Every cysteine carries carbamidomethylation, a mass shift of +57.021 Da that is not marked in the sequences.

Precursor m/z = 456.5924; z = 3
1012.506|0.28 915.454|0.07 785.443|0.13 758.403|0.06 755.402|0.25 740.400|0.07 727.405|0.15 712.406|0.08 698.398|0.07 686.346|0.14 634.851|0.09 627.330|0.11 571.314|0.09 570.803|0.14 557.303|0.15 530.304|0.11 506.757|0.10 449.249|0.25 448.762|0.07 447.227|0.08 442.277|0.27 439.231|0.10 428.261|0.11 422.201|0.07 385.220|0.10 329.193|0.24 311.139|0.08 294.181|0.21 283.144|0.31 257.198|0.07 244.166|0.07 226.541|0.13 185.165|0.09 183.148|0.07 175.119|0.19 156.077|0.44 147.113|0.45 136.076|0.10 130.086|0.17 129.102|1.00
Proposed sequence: VKKPTQEDLGPR (secure, 99%)
Modified residues: none
Theoretical neutral mass: 1366.7569 Da
Precursor mass error: -1.1 ppm
Explained intensity: 25%
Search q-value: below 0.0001
Neutral mass: 1366.755 Da
Explained peaks: [(175.119, "y1"), (329.193, "y3"), (442.277, "y4"), (506.757, "y9++"), (557.303, "y5"), (570.803, "y10++"), (634.851, "y11++"), (686.346, "y6"), (915.454, "y8"), (1012.506, "y9")]

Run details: The sample originates from Fervidobacterium pennivorans DSM 9078. Recorded for this sample: strain: DSM 9078; genome: CP003260. Proteolysis: trypsin. Data were collected on Orbitrap Exploris 480.